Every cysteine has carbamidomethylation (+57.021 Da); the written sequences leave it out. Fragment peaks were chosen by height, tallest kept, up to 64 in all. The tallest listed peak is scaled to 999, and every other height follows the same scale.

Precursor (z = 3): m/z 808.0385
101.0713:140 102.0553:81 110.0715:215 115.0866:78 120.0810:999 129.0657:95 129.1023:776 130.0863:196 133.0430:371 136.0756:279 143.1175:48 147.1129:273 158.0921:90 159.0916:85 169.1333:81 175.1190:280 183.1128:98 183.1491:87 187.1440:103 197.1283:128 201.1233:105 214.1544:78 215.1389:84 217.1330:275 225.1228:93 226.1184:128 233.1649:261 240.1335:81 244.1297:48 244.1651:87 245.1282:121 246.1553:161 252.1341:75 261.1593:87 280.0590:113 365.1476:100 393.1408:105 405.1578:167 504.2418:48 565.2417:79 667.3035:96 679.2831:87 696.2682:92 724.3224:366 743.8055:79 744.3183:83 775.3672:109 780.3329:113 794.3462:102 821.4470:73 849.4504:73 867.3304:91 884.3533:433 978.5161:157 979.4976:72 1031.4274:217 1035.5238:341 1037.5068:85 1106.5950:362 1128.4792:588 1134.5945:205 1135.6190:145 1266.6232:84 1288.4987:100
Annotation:
- y1+, 175.1190
- y2+, 246.1553
- y4+, 504.2418
- y5+, 667.3035
- y6+, 724.3224
- y7+, 884.3533
- y8+, 1031.4274
- y9+, 1128.4792
- y10+, 1288.4987
- b2+, 261.1593
- b7+, 849.4504
- b8+, 978.5161
- b9+, 1035.5238
- b10+, 1134.5945
- y1-NH3+, 158.0921
- y7-NH3+, 867.3304
- a2+, 233.1649
- a10+, 1106.5950
- internal PF-CO, 217.1330
- internal PF, 245.1282
- internal CPF, 405.1578
- immonium E, 102.0553
- immonium F, 120.0810
- immonium C(cam), 133.0430
- immonium Y, 136.0756
Shortlist:
  FLADRFVEGVCPFCGYEEAR (very high)
Mass error: +2.3 ppm | Intensity explained: 57% | Protein: Methionine--tRNA ligase, cytoplasmic (MARS1, P56192) | Protein positions: 395-414 | Measured neutral mass: 2421.094 Da

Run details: In terms of species, the sample is from Homo sapiens. Digested with trypsin. Fragmented by HCD.